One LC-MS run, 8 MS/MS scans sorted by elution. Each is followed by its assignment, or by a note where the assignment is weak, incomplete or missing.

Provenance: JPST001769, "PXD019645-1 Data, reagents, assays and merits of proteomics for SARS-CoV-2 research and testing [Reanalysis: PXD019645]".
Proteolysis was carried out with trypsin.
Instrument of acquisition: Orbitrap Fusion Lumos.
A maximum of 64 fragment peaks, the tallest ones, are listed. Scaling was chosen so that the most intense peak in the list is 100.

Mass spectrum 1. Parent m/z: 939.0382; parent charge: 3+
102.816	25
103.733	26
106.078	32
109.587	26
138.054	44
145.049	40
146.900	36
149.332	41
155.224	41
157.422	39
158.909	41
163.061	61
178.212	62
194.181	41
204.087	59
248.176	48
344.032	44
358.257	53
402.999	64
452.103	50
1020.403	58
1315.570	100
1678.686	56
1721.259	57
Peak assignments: nothing assigned
Proposed sequence: unidentified

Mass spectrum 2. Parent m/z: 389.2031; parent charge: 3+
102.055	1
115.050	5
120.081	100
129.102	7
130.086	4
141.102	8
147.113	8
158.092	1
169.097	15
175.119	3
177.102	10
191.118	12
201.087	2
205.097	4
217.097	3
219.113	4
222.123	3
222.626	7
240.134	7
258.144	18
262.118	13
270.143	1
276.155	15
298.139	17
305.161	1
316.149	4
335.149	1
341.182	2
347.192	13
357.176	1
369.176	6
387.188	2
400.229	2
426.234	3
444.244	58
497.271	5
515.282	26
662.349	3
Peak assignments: nothing assigned
Proposed sequence: unassigned

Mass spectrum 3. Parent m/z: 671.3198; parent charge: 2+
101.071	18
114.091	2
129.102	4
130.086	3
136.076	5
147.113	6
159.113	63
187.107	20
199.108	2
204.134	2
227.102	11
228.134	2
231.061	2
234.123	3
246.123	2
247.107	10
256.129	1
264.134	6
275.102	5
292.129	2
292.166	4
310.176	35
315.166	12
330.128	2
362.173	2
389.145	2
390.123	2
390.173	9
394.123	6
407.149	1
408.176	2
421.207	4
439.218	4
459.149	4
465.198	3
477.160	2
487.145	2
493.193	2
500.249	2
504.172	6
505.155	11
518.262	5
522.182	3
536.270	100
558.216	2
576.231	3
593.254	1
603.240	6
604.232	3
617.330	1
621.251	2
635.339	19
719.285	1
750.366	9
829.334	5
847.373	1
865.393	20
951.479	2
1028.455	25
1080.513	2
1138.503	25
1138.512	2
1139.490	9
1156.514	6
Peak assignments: nothing assigned
Proposed sequence: unidentified

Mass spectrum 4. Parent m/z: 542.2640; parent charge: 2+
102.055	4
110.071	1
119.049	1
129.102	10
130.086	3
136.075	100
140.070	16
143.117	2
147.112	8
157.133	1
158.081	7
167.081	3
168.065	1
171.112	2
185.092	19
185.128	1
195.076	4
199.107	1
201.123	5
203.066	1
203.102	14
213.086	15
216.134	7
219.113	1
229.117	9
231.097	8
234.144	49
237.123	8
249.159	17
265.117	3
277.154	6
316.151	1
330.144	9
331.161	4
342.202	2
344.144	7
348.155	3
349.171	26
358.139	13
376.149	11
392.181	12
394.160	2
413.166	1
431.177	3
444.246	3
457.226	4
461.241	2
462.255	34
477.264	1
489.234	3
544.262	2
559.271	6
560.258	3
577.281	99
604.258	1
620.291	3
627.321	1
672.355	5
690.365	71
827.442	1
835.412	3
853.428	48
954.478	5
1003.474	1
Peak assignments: y1 147.112, y2 234.144, y3 349.171, y4 462.255, y5 577.281, y6 690.365, y7 853.428, y8 954.478, b2 231.097, b3 394.160, y1-H2O 129.102, y1-NH3 130.086, y2-H2O 216.134, y3-H2O 331.161, y4-H2O 444.246, y5-H2O 559.271, y5-NH3 560.258, y6-H2O 672.355, y7-H2O 835.412, b2-H2O 213.086, b3-H2O 376.149, b4-H2O 489.234, b5-H2O 604.258, a1 102.055, a2 203.102, internal-LD-CO 201.123, internal-DS 203.066, internal-LD 229.117, internal-TY-CO 237.123, internal-YL-CO 249.159, internal-TY 265.117, internal-YL 277.154, internal-LDS 316.151, internal-LDL 342.202, internal-DLD 344.144, internal-YLD 392.181, internal-DLDS 431.177, internal-LDLD 457.226, imm Y 136.075
Proposed sequence: ETYLDLDSK, 99%
PTMs: none
Calculated monoisotopic mass: 1082.5132 Da
Mass error: +0.3 ppm
Bond coverage: 8 of 8
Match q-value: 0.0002

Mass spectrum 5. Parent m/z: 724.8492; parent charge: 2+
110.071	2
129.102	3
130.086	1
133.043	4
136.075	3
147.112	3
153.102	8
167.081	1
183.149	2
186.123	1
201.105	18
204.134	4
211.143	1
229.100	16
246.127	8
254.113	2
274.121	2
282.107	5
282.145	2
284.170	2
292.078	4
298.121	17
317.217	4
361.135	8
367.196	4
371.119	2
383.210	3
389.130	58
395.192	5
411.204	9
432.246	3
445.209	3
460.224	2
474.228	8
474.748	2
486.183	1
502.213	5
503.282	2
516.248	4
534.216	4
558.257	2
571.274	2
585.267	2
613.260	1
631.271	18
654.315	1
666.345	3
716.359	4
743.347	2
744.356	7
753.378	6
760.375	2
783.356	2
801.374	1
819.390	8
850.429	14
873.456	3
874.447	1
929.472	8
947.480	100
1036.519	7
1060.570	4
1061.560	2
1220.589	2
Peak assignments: nothing assigned
Proposed sequence: no confident match

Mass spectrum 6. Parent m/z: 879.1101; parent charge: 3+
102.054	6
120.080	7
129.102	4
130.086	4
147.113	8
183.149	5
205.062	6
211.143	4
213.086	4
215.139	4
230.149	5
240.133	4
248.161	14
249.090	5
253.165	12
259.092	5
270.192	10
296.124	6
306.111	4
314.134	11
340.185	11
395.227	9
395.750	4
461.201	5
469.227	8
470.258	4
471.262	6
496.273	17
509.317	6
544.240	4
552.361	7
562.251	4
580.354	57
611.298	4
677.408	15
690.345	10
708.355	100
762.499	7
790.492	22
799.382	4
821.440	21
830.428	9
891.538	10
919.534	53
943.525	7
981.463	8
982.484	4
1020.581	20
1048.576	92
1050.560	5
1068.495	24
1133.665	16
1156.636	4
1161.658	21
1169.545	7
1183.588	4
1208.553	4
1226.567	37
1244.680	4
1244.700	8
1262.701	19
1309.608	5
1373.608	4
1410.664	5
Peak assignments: y1 147.113, y2 248.161, y3 395.227, y4 496.273, y5 611.298, y6 708.355, y7 821.440, y8 981.463, y9 1068.495, y10 1169.545, y11 1226.567, y12 1373.608, b2 270.192, b5 509.317, b6 580.354, b7 677.408, b8 790.492, b8 2+ 395.750, b9 919.534, b10 1048.576, b11 1161.658, b12 1262.701, y1-H2O 129.102, y1-NH3 130.086, y2-H2O 230.149, y6-H2O 690.345, y11-H2O 1208.553, y12-CH4SO 1309.608, b2-NH3 253.165, b12-H2O 1244.700, a6 552.361, a8 762.499, a9 891.538, a10 1020.581, a11 1133.665, internal-PL-CO 183.149, internal-M(+15.99)G 205.062, internal-PL 211.143, internal-PD 213.086, internal-LT 215.139, internal-PAA 240.133, internal-TM(+15.99) 249.090, internal-EE 259.092, internal-PDT-H2O 296.124, internal-TM(+15.99)G 306.111, internal-PDT 314.134, internal-PLE 340.185, internal-PDTF 461.201, internal-PLEE 469.227, internal-PDTFT 562.251, imm E 102.054, imm F 120.080
Proposed sequence: LRPAAAPLEELTM(+15.99)GTSC(+57.02)LPDTFTK, 99%
PTMs: oxidation on M13 and carbamidomethylation on C17
Calculated monoisotopic mass: 2634.3033 Da
Mass error: +2.0 ppm
Bond coverage: 20 of 23
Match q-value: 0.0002

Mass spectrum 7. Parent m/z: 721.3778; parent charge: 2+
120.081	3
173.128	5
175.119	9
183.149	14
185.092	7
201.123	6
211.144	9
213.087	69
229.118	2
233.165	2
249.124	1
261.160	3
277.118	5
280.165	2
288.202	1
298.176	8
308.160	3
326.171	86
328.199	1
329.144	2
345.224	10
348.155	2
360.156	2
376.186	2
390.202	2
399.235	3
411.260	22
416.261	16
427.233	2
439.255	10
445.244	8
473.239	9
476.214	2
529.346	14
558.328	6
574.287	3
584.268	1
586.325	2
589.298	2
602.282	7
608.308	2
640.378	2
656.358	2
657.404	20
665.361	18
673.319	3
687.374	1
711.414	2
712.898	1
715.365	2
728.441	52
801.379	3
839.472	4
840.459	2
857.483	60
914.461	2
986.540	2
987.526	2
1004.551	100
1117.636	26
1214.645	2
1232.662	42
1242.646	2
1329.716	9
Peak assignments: nothing assigned
Proposed sequence: unassigned

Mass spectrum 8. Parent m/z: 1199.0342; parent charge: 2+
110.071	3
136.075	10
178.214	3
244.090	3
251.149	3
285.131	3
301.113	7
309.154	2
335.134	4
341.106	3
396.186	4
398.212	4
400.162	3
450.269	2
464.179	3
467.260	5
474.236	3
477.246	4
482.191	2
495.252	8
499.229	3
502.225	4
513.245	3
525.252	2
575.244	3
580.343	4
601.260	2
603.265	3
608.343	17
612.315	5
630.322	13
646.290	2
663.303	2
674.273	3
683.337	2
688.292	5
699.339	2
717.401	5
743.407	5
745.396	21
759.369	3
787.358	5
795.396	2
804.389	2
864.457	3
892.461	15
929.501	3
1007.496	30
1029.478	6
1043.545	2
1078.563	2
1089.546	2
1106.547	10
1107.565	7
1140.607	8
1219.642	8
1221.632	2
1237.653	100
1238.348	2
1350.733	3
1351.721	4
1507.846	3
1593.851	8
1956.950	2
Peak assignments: nothing assigned
Proposed sequence: no peptide assigned